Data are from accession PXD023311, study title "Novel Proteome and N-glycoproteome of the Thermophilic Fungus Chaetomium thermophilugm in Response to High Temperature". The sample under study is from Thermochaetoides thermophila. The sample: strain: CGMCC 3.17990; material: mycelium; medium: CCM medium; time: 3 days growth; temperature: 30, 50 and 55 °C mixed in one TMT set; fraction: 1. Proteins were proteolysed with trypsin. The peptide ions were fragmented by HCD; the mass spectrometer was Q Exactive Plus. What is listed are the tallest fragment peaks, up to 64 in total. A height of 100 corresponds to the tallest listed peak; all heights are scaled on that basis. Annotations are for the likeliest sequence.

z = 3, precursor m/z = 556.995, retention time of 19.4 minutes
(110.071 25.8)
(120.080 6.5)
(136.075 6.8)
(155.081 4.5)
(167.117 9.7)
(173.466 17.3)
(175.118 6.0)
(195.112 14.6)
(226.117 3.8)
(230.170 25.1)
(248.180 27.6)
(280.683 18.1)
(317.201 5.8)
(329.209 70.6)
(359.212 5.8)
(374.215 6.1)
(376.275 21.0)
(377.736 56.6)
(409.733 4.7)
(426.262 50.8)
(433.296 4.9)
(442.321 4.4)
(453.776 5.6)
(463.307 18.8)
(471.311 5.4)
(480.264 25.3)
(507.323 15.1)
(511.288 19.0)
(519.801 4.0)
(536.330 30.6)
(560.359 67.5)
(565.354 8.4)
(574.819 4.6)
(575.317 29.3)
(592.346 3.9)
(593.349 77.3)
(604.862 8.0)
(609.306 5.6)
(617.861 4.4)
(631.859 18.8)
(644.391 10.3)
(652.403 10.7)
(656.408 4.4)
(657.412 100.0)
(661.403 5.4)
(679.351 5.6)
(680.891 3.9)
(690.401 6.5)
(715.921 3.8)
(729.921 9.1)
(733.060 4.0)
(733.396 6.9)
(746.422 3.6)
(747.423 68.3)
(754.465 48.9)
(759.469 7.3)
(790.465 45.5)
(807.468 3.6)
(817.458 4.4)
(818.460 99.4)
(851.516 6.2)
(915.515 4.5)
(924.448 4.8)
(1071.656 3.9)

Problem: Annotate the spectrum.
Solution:
m/z 136.075: Y immonium
m/z 155.081: internal PG
m/z 167.117: internal PP-CO
m/z 195.112: internal PP
m/z 226.117: internal PGA
m/z 230.170: intact tag
m/z 280.683: y3^2+
m/z 317.201: b1
m/z 329.209: y4^2+
m/z 376.275: y1
m/z 377.736: y5^2+
m/z 426.262: y6^2+
m/z 463.307: y2
m/z 480.264: b2
m/z 560.359: y3
m/z 565.354: a3
m/z 593.349: b3
m/z 657.412: y4
m/z 690.401: b4
m/z 747.423: b5
m/z 754.465: y5
m/z 790.465: a6
m/z 818.460: b6
m/z 851.516: y6
m/z 915.515: b7

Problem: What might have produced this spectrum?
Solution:
#1 [+229.1629]-SYLPGAPPPPSK[+229.1629] (99%)

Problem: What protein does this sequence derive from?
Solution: RNA recognition motif-containing protein (CTHT_0033710, G0S5V0, Chaetomium thermophilum), residues 78 to 89.

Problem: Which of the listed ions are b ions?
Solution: b1, b2, b3, b4, b5, b6 and b7.

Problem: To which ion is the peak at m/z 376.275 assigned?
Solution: It is y1 at m/z 376.275: the last residue (K), charge 1+.

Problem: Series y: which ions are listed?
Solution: y1, y2, y3, y4, y5 and y6.